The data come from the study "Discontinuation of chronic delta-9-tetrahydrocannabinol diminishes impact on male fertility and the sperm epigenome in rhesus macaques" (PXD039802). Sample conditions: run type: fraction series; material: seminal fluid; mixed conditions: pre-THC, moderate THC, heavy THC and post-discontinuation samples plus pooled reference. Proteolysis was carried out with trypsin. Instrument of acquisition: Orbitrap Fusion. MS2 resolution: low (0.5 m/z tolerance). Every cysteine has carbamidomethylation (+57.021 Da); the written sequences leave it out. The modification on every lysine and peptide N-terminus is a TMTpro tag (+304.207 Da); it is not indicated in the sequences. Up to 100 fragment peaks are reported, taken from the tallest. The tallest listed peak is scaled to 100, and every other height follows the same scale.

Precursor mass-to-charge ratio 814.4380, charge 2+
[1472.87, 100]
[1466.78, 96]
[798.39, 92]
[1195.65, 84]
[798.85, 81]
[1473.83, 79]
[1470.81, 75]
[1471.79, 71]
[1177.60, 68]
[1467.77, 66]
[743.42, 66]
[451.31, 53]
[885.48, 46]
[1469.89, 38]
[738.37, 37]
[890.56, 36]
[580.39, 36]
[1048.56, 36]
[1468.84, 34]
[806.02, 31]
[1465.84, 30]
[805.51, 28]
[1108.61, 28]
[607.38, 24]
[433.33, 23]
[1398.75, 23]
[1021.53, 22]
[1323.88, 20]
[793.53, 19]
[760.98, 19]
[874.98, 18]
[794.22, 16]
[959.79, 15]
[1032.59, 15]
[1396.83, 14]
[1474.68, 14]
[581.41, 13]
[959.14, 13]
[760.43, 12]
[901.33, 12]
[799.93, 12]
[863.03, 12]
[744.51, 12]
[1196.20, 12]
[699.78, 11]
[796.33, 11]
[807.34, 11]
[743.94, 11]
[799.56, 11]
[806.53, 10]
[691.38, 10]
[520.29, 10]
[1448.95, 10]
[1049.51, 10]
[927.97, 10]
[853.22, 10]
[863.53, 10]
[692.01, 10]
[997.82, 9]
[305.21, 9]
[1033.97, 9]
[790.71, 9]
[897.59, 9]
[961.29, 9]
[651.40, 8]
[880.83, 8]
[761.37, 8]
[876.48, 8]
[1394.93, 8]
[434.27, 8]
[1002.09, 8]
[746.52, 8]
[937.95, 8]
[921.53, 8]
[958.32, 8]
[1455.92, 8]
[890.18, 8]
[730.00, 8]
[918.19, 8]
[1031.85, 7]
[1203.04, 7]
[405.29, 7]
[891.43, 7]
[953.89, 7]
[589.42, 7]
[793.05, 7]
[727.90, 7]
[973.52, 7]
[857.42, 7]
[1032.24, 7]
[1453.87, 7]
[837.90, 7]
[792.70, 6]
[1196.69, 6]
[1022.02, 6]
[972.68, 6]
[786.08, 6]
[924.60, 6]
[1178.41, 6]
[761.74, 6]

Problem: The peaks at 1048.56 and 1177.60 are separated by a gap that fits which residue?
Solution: Gap of 129.04 observed, consistent with residue mass 129.04 for glutamate (E).

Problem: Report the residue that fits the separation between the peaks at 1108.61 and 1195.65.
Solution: A gap of 87.04 fits serine (S), residue mass 87.03.

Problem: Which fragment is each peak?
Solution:
- y1, 451.31
- y2, 580.39
- y3, 743.42
- y4, 890.56
- y5, 1021.53
- y6, 1108.61
- y7, 1195.65
- b1, 433.33
- b2, 520.29
- b3, 607.38
- b4, 738.37
- b5, 885.48
- b6, 1048.56
- b7, 1177.60
- a1, 405.29
- a5, 857.42
- parent-H2O(2+), 805.51
- b1 M+1, 434.27
- y2 M+1, 581.41
- y4 M+1, 891.43
- b6 M+1, 1049.51
- b7 M+1, 1178.41

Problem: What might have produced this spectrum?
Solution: QSSMFYEK
Reliability: 0.99

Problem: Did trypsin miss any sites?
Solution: No missed cleavages.

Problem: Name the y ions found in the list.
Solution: y1, y2, y3, y4, y5, y6 and y7.